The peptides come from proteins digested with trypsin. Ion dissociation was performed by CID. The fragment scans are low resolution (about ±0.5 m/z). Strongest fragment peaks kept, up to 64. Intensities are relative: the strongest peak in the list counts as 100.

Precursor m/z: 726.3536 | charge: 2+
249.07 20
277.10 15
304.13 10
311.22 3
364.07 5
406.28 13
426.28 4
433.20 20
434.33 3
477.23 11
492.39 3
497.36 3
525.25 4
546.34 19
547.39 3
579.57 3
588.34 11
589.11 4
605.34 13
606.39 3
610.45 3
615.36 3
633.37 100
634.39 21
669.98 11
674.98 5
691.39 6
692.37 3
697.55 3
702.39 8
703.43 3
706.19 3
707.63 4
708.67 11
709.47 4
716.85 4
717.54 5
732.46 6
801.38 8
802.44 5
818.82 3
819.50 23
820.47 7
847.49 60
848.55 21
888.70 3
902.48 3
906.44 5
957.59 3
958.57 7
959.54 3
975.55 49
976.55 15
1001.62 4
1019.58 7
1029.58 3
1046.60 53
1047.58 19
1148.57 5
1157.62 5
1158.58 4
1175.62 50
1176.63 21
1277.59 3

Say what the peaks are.
y(2)+ +ER	304.13
y(3)+ +E	433.20
y(4)+ +L	546.34
y(5)+ +S	633.37
y(6)+ +V	732.46
y(7)+ +D	847.49
y(8)+ +Q	975.55
y(9)+ +A	1046.60
y(10)+ +E	1175.62
y(11)++ +Y	669.98
b(2)+ +LY	277.10
b(3)+ +E	406.28
b(4)+ +A	477.23
b(5)+ +Q	605.34
b(7)+ +DV	819.50
b(8)+ +S	906.44
b(9)+ +L	1019.58
b(10)+ +E	1148.57
b(11)+ +E	1277.59
y(5)-H2O+	615.36
y(8)-H2O+	957.59
y(8)-NH3+	958.57
y(9)-NH3+	1029.58
y(10)-H2O+	1157.62
b(5)-NH3+	588.34
b(6)-H2O+	702.39
b(7)-H2O+	801.38
b(9)-H2O+	1001.62
a(2)+	249.07
prec-H2O++	717.54
y(3)+ 13C	434.33
y(4)+ 13C	547.39
b(5)+ 13C	606.39
y(5)+ 13C	634.39
b(7)+ 13C	820.47
y(7)+ 13C	848.55
y(8)-NH3+ 13C	959.54
y(8)+ 13C	976.55
y(9)+ 13C	1047.58
y(10)+ 13C	1176.63

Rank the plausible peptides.
LYEAQDVSLEER [99%]

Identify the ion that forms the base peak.
m/z: 633.37 | Ion: y(5)+ | Description: the last 5 residues (SLEER), charge 1+

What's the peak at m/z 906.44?
That peak, m/z 906.44, is b(8)+: the first 8 residues (LYEAQDVS), charge 1+.